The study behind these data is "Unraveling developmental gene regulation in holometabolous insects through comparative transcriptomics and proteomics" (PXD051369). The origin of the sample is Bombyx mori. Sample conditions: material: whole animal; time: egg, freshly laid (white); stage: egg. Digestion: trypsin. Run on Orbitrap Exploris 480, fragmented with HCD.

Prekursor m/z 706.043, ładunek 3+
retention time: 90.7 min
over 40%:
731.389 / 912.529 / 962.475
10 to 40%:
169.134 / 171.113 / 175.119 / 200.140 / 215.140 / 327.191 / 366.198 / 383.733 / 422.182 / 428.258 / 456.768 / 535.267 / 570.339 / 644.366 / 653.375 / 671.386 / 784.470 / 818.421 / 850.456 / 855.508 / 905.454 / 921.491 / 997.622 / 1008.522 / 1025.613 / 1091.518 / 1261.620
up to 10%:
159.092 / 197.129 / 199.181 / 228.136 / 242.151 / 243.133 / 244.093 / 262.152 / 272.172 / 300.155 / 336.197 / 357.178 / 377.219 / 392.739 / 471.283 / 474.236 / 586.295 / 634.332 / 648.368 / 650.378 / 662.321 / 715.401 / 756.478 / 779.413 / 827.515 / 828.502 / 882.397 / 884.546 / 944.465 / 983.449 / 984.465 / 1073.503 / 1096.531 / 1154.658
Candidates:
1) RGGVTVTLAGLEGSSPVLC(+57.02)SR (high)
PTMs: carbamidomethylation on C19; Bonds covered: 15 of 20; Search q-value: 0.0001; Species: Bombyx mori; Observed mass: 2115.107 Da; Stretches of unproven order: R1-V6
Peak identities: PV-CO internal = 169.134 | GL internal = 171.113 | y1 = 175.119 | PV internal = 197.129 | TL internal = 215.140 | LAG internal = 242.151 | LE internal = 243.133 | y2 = 262.152 | GLE internal = 300.155 | b7-H2O++ = 327.191 | b7++ = 336.197 | GLEG internal = 357.178 | y6++ = 366.198 | b8-H2O++ = 383.733 | b8++ = 392.739 | y3 = 422.182 | b9++ = 428.258 | b10++ = 456.768 | y4 = 535.267 | b6 = 570.339 | y5 = 634.332 | b7-H2O = 653.375 | b7 = 671.386 | y6 = 731.389 | a8 = 756.478 | b8 = 784.470 | y7 = 818.421 | a9 = 827.515 | b9 = 855.508 | y8 = 905.454 | b10 = 912.529 | y9-H2O = 944.465 | y9 = 962.475 | a11 = 997.622 | b11 = 1025.613 | y10-H2O = 1073.503 | y10 = 1091.518 | b12 = 1154.658 | y12 = 1261.620